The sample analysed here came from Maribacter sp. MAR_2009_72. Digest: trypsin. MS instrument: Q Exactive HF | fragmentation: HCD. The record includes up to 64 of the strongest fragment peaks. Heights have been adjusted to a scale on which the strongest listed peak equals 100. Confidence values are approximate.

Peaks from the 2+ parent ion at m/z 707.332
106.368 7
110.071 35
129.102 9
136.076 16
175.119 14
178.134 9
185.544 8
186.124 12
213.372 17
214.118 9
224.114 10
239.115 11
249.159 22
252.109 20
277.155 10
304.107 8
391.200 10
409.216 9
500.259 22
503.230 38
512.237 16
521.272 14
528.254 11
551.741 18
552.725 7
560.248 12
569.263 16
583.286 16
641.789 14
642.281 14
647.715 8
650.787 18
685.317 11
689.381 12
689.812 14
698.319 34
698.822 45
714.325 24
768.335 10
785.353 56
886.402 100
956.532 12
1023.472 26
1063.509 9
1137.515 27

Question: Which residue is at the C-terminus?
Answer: The residue is arginine (R).

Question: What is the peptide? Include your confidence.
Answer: {"IYNHTAMSSFSR": "almost certain, 99%"}

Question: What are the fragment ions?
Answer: y8 at 886.402, y7 at 785.353, p-NH3 2+ at 698.822, b9 2+ at 503.230, imm H at 110.071, p-H2O 2+ at 698.319, y10 at 1137.515, y9 at 1023.472, y6 at 714.325, a2 at 249.159, a4 at 500.259, int NH at 252.109, y11 2+ at 650.787, y9 2+ at 512.237, y5 at 583.286, y10 2+ at 569.263, imm Y at 136.076, y11-H2O 2+ at 641.789, y1 at 175.119, y11-NH3 2+ at 642.281, y10-H2O 2+ at 560.248, int HT at 239.115, b4 at 528.254, b2 at 277.155, b3 at 391.200, int NH-CO at 224.114, y7-NH3 at 768.335, y3 at 409.216

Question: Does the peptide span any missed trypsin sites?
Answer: Missed cleavages: none.

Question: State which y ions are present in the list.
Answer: y1, y3, y5, y6, y7, y8, y9, y10 and y11.

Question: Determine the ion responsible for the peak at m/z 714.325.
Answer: That's y6 at m/z 714.325, in other words the last 6 residues (MSSFSR), charge 1+.

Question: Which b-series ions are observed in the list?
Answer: b2, b3, b4 and b9.